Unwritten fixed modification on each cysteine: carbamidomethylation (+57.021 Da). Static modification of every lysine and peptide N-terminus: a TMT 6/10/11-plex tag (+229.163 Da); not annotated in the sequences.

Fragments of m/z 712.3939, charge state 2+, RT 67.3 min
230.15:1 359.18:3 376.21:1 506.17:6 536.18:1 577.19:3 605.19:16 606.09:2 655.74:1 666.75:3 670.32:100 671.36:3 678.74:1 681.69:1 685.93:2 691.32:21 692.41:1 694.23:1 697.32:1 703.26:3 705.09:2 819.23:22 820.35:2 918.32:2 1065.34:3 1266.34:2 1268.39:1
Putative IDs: {"EFVPWCK": "98%"}
Molecular formula: C62[13C]8H104N12[15N]2O15S
Share of listed intensity explained: 30%
Cleavages seen: 5 of 6
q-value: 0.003
Precursor neutral mass: 1422.773 Da
Peak labels:
* 376.21 = y1
* 506.17 = b2
* 536.18 = y2
* 577.19 = a3
* 605.19 = b3
* 606.09 = b3+i
* 703.26 = precursor-18^2
* 819.23 = y4
* 820.35 = y4+i
* 918.32 = y5
* 1065.34 = y6

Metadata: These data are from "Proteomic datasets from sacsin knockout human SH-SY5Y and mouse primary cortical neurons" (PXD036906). The sample was obtained from Mus musculus. Digestion of the proteins employed trypsin. Fragmentation | CID. Fragment masses are of low resolution, good to about 0.5 m/z.